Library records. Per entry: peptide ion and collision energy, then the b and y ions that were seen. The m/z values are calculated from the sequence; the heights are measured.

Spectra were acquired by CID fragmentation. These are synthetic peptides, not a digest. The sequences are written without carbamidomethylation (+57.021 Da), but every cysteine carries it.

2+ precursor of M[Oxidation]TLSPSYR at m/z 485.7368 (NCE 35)
```text
609.30 / 999 y5
522.27 / 609 y4
722.38 / 573 y6
249.09 / 464 b2
362.17 / 358 b3
449.21 / 268 b4
261.64 / 59 y4++
823.43 / 54 y7
175.12 / 26 y1
425.21 / 19 y3
338.18 / 15 y2
796.35 / 14 b7
305.15 / 9 y5++
633.29 / 8 b6
412.22 / 7 y7++
546.26 / 6 b5
```

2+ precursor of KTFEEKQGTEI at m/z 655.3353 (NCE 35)
```text
1181.57 / 999 y10
1080.52 / 847 y9
589.79 / 730 b10++
804.41 / 626 y7
635.30 / 418 b5
763.40 / 407 b6
675.37 / 377 y6
933.45 / 327 y8
506.26 / 310 b4
891.46 / 239 b7
1049.53 / 198 b9
547.27 / 192 y5
525.27 / 135 b9++
948.48 / 125 b8
230.15 / 114 b2
377.22 / 71 b3
591.29 / 55 y10++
540.76 / 50 y9++
261.14 / 38 y2
419.21 / 36 y4
362.19 / 27 y3
382.20 / 22 b6++
474.74 / 22 b8++
1178.57 / 20 b10
446.23 / 14 b7++
467.23 / 12 y8++
338.19 / 1 y6++
```

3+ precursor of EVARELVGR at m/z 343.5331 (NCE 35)
```text
331.21 / 999 y3
232.14 / 216 y2
175.12 / 157 y1
400.74 / 152 y7++
365.22 / 81 y6++
166.11 / 63 y3++
229.12 / 44 b2
300.16 / 38 b3
399.23 / 36 b7++
444.29 / 31 y4
293.15 / 23 b5++
287.17 / 22 y5++
450.27 / 21 y8++
222.65 / 14 y4++
456.26 / 11 b4
573.34 / 9 y5
698.38 / 3 b6
585.30 / 2 b5
```

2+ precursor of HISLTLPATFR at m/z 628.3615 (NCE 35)
```text
1005.57 / 999 y9
251.15 / 281 b2
591.32 / 224 y5
805.46 / 146 y7
665.40 / 102 b6
918.54 / 100 y8
704.41 / 90 y6
1118.66 / 84 y10
552.31 / 51 b5
451.27 / 35 b4
338.18 / 20 b3
423.24 / 13 y3
494.27 / 11 y4
833.49 / 6 b8
1081.60 / 5 b10
467.77 / 5 b9++
559.83 / 5 y10++
934.54 / 4 b9
322.19 / 4 y2
296.17 / 4 y5++
403.23 / 3 y7++
762.45 / 3 b7
417.25 / 2 b8++
503.29 / 1 y9++
333.20 / 1 b6++
381.73 / 1 b7++
```

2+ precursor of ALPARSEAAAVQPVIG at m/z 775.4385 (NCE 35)
```text
737.92 / 999 b15++
1165.63 / 875 b12
1037.57 / 680 b11
681.38 / 480 b14++
683.38 / 376 y14++
683.41 / 376 y7
385.24 / 361 y4
513.30 / 257 y5
938.51 / 179 b10
867.47 / 174 b9
583.32 / 169 b12++
631.85 / 145 b13++
725.39 / 90 b7
754.45 / 84 y8
612.37 / 83 y6
509.32 / 72 b5
796.43 / 70 b8
519.29 / 37 b11++
596.35 / 35 b6
599.33 / 35 y12++
825.48 / 26 y9
469.76 / 24 b10++
434.24 / 19 b9++
1041.56 / 19 y11
954.53 / 16 y10
288.19 / 14 y3
353.22 / 13 b4
1361.75 / 13 b14
1365.75 / 12 y14
282.18 / 9 b3
1262.69 / 8 b13
1268.70 / 5 y13
```

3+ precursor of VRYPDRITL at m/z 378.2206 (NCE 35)
```text
501.28 / 999 b8++
450.76 / 123 b7++
357.71 / 56 y6++
394.21 / 52 b6++
132.10 / 50 y1
233.15 / 39 y2
316.16 / 36 b5++
419.24 / 33 b3
517.29 / 26 y8++
439.24 / 13 y7++
617.36 / 12 y5
256.18 / 12 b2
346.23 / 11 y3
631.32 / 4 b5
714.41 / 2 y6
258.65 / 2 b4++
210.12 / 2 b3++
309.18 / 2 y5++
516.29 / 1 b4
877.48 / 1 y7
```

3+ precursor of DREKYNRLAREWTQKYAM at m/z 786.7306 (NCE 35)
```text
698.86 / 999 y11++
979.51 / 887 y15++
915.46 / 653 y14++
1044.03 / 554 y16++
923.97 / 414 b14++
651.85 / 247 b10++
776.91 / 161 y12++
716.38 / 159 b11++
927.44 / 159 y7
692.34 / 154 b5
481.74 / 125 b7++
573.80 / 101 b9++
833.93 / 92 y13++
512.25 / 89 y4
962.48 / 79 b7
1105.07 / 70 b17++
809.42 / 67 b12++
401.18 / 64 b3
1396.70 / 63 y11
384.16 / 56 y3
741.36 / 53 y6
640.31 / 49 y5
859.94 / 49 b13++
272.14 / 46 b2
529.27 / 43 b4
806.38 / 42 b6
1056.48 / 41 y8
988.02 / 36 b15++
606.80 / 27 y9++
538.29 / 24 b8++
1283.62 / 22 y10
1075.56 / 21 b8
1069.55 / 20 b16++
528.74 / 17 y8++
1212.58 / 16 y9
464.22 / 16 y7++
1146.60 / 8 b9
371.18 / 5 y6++
265.14 / 5 b4++
1302.70 / 3 b10
221.10 / 2 y2
1829.91 / 1 y14
1718.87 / 1 b13
1617.82 / 1 b12
```

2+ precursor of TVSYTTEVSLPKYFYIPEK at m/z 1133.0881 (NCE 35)
```text
1184.64 / 999 y9
1384.75 / 639 y11
373.21 / 364 y3
1892.97 / 330 b16
1033.03 / 326 y17++
1483.82 / 310 y12
1297.72 / 243 y10
1612.86 / 104 y13
1713.91 / 87 y14
796.42 / 81 y6
989.51 / 79 y16++
959.49 / 78 y7
486.29 / 68 y4
881.43 / 63 b8
857.46 / 57 y14++
1469.75 / 57 b13
1814.96 / 56 y15
649.36 / 51 y5
649.36 / 51 y10++
1087.58 / 50 y8
1081.54 / 48 b10
1779.88 / 47 b15
907.98 / 46 y15++
968.46 / 40 b9
1060.04 / 36 b18++
782.36 / 36 b7
1616.82 / 30 b14
1082.56 / 26 y18++
806.93 / 26 y13++
995.51 / 18 b17++
742.41 / 17 y12++
552.27 / 14 b5
653.31 / 12 b6
890.45 / 11 b15++
451.22 / 10 b4
735.38 / 9 b13++
1178.59 / 7 b11
1978.02 / 5 y16
1306.69 / 3 b12
1990.02 / 1 b17
```

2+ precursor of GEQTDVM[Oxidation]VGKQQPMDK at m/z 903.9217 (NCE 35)
```text
490.23 / 999 y4
931.47 / 924 y8
1317.61 / 907 b12
1177.57 / 512 y10
830.87 / 420 b15++
1030.54 / 393 y9
746.35 / 353 y6
746.86 / 353 y13++
810.89 / 349 y14++
1276.64 / 312 y11
638.82 / 292 y11++
876.38 / 264 b8
630.27 / 200 b6
1189.55 / 184 b11
874.45 / 182 y7
777.31 / 181 b7
531.20 / 158 b5
531.25 / 158 b10++
875.41 / 137 y15++
1660.73 / 107 b15
618.29 / 107 y5
1391.67 / 102 y12
696.34 / 96 y12++
933.40 / 77 b9
1061.49 / 70 b10
1545.70 / 64 b14
416.18 / 60 b4
707.84 / 56 b13++
262.14 / 49 y2
595.28 / 43 b11++
1492.71 / 41 y13
315.13 / 34 b3
393.18 / 33 y3
589.29 / 32 y10++
466.24 / 32 y8++
515.77 / 21 y9++
1414.66 / 14 b13
```

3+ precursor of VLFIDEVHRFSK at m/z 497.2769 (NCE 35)
```text
639.34 / 999 y10++
695.88 / 86 y11++
565.80 / 70 y9++
213.16 / 54 b2
509.26 / 20 y8++
451.75 / 14 y7++
360.23 / 8 b3
477.26 / 4 b8++
672.36 / 3 b11++
473.31 / 3 b4
387.22 / 2 y6++
147.11 / 2 y1
588.34 / 2 b5
537.31 / 2 y4
674.37 / 1 y5
555.31 / 1 b9++
717.38 / 1 b6
337.69 / 1 y5++
234.14 / 1 y2
773.44 / 1 y6
269.16 / 1 y4++
381.21 / 1 y3
816.45 / 1 b7
1017.51 / 1 y8
902.48 / 1 y7
191.11 / 1 y3++
953.51 / 1 b8
```

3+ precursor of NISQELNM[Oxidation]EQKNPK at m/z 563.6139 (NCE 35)
```text
731.35 / 999 y12++
228.13 / 91 b2
687.84 / 75 y11++
623.81 / 31 y10++
723.34 / 19 b12++
787.90 / 17 y13++
502.75 / 14 y8++
685.35 / 12 b6
614.36 / 10 y5
443.22 / 7 b4
315.17 / 5 b3
244.17 / 4 y2
799.39 / 3 b7
771.86 / 3 b13++
572.27 / 3 b5
486.30 / 3 y4
445.72 / 2 y7++
666.32 / 2 b11++
358.21 / 2 y3
559.29 / 1 y9++
372.21 / 1 y6++
890.44 / 1 y7
307.68 / 1 y5++
946.43 / 1 b8
1075.47 / 1 b9
1004.48 / 1 y8
1203.53 / 1 b10
```

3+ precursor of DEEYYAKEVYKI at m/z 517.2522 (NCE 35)
```text
653.34 / 999 y10++
507.29 / 363 y8++
588.82 / 308 y9++
245.08 / 215 b2
425.76 / 97 y7++
423.26 / 97 y3
651.37 / 83 y5
645.78 / 62 b10++
390.24 / 61 y6++
374.12 / 55 b3
709.83 / 49 b11++
717.86 / 41 y11++
700.25 / 34 b5
771.28 / 31 b6
1028.42 / 24 b8
564.25 / 18 b9++
522.33 / 17 y4
260.20 / 16 y2
537.18 / 15 b4
899.38 / 10 b7
261.67 / 8 y4++
1290.55 / 8 b10
326.19 / 6 y5++
850.50 / 6 y7
1127.49 / 6 b9
779.47 / 5 y6
1013.57 / 5 y8
212.13 / 1 y3++
1176.63 / 1 y9
1418.65 / 1 b11
```